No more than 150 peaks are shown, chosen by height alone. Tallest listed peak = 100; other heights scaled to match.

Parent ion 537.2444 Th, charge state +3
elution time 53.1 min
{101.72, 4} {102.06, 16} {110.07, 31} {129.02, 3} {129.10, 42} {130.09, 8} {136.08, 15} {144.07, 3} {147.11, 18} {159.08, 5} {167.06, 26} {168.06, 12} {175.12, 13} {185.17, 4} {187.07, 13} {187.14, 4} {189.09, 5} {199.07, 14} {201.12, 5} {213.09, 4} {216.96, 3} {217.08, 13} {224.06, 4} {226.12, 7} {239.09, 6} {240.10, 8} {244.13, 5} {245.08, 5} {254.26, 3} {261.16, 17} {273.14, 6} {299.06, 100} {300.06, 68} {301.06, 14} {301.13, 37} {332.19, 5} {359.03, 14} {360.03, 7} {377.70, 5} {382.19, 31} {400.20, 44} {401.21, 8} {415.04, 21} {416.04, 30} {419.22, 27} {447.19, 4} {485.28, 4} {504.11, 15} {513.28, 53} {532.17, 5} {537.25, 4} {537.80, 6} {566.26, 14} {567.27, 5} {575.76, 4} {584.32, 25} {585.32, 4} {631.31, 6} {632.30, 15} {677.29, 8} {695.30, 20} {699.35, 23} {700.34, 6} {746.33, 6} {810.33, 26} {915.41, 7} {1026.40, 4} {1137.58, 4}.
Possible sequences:
* HYVIADTDEM(+15.99)SANK [secure]
Mods: oxidation on M10
Theoretical neutral mass: 1608.7090 Da
Intensity explained: 57%
Bonds covered: 12 of 13
From protein: UDP-N-acetylglucosamine transferase subunit ALG14 (ALG14, Q96F25)
Protein positions: 67-80
Taxon: Homo sapiens
Neutral mass: 1608.711 Da
Order not shown by the fragments: H1-Y2
Annotation: 102.06 = immonium E | 110.07 = immonium H | 129.10 = y1-H2O | 130.09 = y1-NH3 | 136.08 = immonium Y | 147.11 = y1 | 159.08 = int(SA) | 187.07 = int(AD) | 189.09 = int(DT-CO) | 199.07 = int(DT-H2O) | 217.08 = int(DT) | 244.13 = y2-NH3 | 245.08 = int(DE) | 261.16 = y2 | 273.14 = a2 | 301.13 = b2 | 332.19 = y3 | 382.19 = b3-H2O | 400.20 = b3 | 401.21 = y4-H2O | 419.22 = y4 | 447.19 = y8-H2O++ | 513.28 = b4 | 537.25 = parent+++ | 566.26 = y5 | 567.27 = y5 isotope | 584.32 = b5 | 631.31 = y6-CH4SO | 677.29 = y6-H2O | 695.30 = y6 | 699.35 = b6 | 746.33 = y7-CH4SO | 810.33 = y7 | 915.41 = b8 | 1026.40 = y9

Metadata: Biological source: Homo sapiens. The sample: method: Q Exactive, LC-MS/MS. Proteins were digested with trypsin. Note that fragmentation was by HCD.